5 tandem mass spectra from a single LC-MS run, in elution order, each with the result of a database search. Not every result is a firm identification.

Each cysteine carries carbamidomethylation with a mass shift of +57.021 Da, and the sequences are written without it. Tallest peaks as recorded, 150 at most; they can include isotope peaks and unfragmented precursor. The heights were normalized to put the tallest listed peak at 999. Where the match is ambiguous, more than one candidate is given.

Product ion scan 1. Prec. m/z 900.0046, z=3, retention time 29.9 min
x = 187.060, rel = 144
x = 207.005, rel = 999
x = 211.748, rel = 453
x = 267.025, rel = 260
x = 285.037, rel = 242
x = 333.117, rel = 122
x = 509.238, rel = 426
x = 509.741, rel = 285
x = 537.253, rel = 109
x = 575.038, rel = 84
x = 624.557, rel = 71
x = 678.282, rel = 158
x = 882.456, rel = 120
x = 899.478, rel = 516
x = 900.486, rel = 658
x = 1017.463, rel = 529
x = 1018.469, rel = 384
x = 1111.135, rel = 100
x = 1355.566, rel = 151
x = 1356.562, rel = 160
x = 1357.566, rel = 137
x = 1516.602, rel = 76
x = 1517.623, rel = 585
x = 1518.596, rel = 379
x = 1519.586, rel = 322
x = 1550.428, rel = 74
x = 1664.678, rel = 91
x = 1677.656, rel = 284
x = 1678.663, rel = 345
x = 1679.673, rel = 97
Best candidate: no confident match

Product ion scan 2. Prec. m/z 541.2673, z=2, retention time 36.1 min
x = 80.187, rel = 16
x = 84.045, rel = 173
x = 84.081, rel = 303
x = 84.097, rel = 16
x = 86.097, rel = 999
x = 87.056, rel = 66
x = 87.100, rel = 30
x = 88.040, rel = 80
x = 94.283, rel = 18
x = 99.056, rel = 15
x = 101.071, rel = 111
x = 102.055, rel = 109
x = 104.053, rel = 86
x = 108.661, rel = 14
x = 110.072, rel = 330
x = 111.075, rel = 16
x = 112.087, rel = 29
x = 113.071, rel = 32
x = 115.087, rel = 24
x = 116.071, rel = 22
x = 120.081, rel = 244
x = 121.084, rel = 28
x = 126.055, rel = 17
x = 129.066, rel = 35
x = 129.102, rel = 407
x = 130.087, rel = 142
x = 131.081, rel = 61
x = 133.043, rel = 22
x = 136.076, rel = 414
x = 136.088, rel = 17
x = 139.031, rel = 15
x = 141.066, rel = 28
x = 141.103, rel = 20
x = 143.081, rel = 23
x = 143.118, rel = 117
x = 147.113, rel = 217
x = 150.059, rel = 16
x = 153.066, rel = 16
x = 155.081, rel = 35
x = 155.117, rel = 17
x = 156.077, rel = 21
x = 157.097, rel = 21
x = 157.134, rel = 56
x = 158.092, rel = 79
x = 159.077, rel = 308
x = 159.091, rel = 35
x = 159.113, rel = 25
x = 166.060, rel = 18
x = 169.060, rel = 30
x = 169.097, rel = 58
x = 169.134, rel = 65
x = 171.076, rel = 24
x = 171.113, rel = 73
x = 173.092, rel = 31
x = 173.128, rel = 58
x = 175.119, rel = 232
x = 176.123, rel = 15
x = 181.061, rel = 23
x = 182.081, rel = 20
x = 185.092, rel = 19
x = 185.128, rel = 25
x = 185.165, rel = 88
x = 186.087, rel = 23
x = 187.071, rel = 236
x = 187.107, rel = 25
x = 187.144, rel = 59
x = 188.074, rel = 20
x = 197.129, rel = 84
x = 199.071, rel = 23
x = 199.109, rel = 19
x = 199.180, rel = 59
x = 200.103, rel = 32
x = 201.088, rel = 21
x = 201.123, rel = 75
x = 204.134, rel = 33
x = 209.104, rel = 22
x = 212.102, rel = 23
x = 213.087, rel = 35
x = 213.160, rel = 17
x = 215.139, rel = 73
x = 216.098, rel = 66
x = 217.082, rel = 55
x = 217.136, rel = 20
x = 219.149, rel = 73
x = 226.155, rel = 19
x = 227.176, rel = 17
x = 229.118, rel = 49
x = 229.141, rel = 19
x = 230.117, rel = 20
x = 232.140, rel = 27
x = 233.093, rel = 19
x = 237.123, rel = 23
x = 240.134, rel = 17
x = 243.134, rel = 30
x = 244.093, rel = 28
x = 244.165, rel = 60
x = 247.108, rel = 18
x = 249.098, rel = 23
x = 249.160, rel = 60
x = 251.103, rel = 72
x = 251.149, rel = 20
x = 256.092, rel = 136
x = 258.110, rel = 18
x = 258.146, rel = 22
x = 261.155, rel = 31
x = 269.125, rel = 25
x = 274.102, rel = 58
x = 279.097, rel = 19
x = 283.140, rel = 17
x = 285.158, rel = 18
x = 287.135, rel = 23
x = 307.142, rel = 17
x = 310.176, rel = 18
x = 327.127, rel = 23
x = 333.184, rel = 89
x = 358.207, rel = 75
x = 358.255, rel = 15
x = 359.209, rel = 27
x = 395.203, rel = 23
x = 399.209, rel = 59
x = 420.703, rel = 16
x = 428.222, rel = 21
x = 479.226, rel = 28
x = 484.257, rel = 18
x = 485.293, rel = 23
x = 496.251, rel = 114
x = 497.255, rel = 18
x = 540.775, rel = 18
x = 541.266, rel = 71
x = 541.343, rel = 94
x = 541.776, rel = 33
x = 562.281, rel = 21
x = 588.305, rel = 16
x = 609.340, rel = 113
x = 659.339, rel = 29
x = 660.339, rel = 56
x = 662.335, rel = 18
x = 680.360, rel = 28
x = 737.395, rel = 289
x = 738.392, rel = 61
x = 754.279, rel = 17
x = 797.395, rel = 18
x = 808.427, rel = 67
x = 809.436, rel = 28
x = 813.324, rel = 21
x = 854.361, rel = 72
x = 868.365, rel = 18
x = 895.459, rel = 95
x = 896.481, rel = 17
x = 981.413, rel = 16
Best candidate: DASAGAIYGTR [tentative, 55%] / DAASGAIYGTR [doubtful, 15%] / something unlisted [doubtful, 30%]
These differ by one swap of neighbours.
Identified fragments for the leading candidate: 175.12 y1; 333.18 y3; 496.25 y4; 609.34 y5; 737.40 y7; 808.43 y8; 895.46 y9; 187.07 b2; 274.10 b3; 158.09 y1-NH3; 479.23 y4-NH3; 169.06 b2-H2O; 256.09 b3-H2O; 327.13 b4-H2O; 88.04 a1; 159.08 a2; 541.27 prec++; 101.07 internal AG-CO; 129.07 internal AG; 157.13 internal AI-CO; 185.13 internal AI; 200.10 internal AGA; 216.10 internal SAG; 287.14 internal ASAG; 86.10 immonium L/I; 112.09 immonium R-NH3; 136.08 immonium Y; 87.10 immonium L/I iso1; 176.12 y1 iso1; 188.07 b2 iso1; 497.26 y4 iso1; 738.39 y7 iso1; 809.44 y8 iso1

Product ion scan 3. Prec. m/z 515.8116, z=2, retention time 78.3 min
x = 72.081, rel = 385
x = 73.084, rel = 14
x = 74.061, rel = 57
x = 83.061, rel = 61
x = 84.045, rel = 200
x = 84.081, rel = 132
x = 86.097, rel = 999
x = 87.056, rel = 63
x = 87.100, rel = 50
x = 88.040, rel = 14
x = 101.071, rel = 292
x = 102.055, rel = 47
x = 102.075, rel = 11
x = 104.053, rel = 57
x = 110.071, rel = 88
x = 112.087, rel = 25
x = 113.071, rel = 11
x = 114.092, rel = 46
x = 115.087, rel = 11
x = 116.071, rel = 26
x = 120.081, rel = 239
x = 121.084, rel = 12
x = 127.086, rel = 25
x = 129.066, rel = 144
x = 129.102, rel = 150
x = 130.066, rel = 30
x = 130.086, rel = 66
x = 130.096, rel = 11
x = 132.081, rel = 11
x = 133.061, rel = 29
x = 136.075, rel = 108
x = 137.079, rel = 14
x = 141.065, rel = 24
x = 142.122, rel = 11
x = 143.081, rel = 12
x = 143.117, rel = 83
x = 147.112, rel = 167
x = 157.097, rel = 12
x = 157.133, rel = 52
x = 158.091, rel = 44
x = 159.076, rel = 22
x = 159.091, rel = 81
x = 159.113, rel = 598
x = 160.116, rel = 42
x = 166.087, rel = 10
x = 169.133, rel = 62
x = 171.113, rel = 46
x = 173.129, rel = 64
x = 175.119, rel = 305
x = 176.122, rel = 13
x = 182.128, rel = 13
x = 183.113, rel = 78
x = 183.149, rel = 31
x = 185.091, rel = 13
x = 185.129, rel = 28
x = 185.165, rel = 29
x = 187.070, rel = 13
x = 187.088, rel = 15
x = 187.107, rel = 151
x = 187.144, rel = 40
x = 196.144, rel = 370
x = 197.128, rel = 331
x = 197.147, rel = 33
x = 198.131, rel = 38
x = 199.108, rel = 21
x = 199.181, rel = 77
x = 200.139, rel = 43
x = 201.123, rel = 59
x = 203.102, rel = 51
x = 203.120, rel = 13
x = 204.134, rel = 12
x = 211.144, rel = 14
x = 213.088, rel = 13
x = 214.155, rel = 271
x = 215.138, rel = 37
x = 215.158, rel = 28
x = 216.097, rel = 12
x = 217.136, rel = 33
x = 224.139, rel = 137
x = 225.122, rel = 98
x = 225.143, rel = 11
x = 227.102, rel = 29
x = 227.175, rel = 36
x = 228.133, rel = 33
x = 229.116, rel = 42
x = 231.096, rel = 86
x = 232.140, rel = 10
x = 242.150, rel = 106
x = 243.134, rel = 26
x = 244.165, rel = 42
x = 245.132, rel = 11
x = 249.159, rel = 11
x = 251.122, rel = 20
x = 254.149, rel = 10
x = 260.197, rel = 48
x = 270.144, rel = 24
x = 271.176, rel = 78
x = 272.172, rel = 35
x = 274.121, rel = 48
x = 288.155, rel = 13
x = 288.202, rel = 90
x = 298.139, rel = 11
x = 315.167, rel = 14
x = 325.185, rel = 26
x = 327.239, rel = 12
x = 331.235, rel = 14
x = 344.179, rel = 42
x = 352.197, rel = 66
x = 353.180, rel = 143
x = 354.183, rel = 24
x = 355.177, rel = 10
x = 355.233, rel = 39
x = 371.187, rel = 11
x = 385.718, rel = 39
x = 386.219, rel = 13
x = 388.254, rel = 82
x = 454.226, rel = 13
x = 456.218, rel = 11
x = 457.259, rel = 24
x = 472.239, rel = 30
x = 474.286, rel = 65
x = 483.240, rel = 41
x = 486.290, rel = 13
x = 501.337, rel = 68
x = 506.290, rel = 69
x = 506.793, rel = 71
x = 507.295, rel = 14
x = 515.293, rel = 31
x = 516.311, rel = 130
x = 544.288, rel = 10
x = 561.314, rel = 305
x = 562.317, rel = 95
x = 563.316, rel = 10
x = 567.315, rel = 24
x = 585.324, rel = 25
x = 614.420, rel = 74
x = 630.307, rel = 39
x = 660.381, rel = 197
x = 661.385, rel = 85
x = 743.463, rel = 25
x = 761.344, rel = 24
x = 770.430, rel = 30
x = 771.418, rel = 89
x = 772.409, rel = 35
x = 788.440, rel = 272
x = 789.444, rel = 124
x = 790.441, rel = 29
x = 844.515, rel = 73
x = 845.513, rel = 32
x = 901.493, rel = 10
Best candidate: SVTEIIGAIK [confident, 98%]
Modified residues: none
Identified fragments: 147.11 y1; 260.20 y2; 331.24 y3; 388.25 y4; 501.34 y5; 614.42 y6; 743.46 y7; 844.52 y8; 187.11 b2; 288.16 b3; 771.42 b8; 129.10 y1-H2O; 130.09 y1-NH3; 270.14 b3-H2O; 159.11 a2; 242.15 internal IGA; 344.18 internal TEI; 355.23 internal IIGA; 72.08 immonium V; 74.06 immonium T; 84.05 immonium E-H2O; 84.08 immonium K-NH3; 86.10 immonium L/I; 102.06 immonium E; 73.08 immonium V iso1; 87.10 immonium L/I iso1; 160.12 a2 iso1; 845.51 y8 iso1

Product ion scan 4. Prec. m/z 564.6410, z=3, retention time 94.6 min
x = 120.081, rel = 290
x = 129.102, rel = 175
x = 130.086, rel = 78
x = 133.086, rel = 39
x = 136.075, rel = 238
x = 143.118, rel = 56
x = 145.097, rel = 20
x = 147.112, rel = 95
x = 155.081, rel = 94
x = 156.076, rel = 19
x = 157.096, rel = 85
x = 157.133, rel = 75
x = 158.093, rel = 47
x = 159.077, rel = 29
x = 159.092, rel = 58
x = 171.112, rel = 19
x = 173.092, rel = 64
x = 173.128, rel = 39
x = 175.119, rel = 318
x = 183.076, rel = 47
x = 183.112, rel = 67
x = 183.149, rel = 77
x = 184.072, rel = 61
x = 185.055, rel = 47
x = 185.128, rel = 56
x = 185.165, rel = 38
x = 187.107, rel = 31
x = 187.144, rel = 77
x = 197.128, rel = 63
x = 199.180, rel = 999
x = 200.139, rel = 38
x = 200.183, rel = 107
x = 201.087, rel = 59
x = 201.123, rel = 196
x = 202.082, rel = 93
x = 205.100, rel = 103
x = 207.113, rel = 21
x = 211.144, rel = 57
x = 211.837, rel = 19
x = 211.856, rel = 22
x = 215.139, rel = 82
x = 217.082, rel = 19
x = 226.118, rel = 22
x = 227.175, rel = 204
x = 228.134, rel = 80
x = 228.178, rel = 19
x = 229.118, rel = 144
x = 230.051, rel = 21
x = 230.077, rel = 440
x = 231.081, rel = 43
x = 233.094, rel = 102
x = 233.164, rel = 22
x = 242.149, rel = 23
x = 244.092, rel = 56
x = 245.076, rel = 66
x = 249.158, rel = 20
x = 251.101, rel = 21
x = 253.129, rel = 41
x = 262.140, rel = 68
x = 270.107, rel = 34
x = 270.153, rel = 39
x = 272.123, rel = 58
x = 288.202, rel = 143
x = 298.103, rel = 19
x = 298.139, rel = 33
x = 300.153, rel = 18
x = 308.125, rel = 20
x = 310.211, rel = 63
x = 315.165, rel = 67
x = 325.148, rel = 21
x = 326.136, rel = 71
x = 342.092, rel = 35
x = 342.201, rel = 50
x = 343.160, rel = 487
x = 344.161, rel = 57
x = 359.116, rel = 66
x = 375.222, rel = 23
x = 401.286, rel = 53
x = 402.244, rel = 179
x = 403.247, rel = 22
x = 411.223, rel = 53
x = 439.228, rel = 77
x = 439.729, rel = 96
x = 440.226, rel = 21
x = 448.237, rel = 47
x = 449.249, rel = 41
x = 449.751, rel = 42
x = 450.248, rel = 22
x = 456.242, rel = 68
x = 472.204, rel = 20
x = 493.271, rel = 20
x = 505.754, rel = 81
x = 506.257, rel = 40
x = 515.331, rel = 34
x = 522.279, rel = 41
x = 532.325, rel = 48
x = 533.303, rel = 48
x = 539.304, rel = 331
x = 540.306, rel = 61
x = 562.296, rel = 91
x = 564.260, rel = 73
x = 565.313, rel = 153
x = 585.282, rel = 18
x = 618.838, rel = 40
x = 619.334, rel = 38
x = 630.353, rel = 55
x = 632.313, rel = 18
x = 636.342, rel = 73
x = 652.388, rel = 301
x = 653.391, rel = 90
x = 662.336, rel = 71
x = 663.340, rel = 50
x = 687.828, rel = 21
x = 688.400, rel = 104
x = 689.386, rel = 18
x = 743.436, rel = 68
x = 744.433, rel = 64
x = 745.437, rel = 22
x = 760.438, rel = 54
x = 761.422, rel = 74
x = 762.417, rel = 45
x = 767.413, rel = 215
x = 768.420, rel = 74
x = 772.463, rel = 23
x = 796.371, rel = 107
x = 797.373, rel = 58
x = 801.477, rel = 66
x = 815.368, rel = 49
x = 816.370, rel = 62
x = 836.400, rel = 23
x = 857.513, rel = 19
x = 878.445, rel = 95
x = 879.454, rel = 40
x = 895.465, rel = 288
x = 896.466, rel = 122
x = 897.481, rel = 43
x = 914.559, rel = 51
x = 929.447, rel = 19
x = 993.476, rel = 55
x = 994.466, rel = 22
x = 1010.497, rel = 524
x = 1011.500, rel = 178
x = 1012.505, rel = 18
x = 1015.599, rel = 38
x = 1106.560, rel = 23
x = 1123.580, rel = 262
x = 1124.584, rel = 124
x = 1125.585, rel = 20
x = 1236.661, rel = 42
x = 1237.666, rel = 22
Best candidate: unidentified

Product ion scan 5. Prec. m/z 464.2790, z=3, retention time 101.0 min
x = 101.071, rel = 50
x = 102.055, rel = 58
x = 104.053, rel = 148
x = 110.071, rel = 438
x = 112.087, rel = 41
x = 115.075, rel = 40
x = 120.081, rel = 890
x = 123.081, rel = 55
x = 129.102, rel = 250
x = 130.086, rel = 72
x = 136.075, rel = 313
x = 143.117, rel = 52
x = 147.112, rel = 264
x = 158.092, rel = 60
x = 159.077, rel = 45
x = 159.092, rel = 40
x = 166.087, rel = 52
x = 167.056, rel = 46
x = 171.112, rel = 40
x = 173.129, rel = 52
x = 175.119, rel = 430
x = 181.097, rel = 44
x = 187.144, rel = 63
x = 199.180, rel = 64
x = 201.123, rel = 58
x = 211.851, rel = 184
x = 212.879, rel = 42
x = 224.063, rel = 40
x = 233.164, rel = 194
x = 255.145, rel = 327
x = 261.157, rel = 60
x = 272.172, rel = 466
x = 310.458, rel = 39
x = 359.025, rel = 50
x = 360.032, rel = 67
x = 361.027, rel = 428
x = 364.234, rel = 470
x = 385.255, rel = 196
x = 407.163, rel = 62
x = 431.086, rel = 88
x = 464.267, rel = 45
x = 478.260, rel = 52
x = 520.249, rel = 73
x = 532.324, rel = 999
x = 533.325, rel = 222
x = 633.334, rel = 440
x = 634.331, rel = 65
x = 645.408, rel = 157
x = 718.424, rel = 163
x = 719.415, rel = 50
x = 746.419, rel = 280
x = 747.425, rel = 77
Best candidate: LLHPGDILFIPR [confident, 98%]
Modified residues: none
Identified fragments: 175.12 y1; 272.17 y2; 385.26 y3; 532.32 y4; 645.41 y5; 364.23 b3; 633.33 b6; 746.42 b7; 158.09 y1-NH3; 255.15 y2-NH3; 199.18 a2; 718.42 a7; 233.16 internal LF-CO; 261.16 internal LF; 110.07 immonium H; 112.09 immonium R-NH3; 120.08 immonium F; 533.33 y4 iso1; 634.33 b6 iso1; 747.43 b7 iso1

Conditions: Multi-omics study (metagenomics, metatranscriptomics, metabolomics and metaproteomics) of fecal microbiomes from people with Parkinson's disease, people with idiopathic REM sleep behaviour disorder (a prodrome of Parkinson's disease) and healthy controls. These runs are label-free metaproteomics of stool samples, aimed at functional differences of the gut microbiome between the groups. Sample details: organism: human gut metagenome; material: feces. The peptides result from digestion with trypsin. Acquisition was done on Q Exactive HF.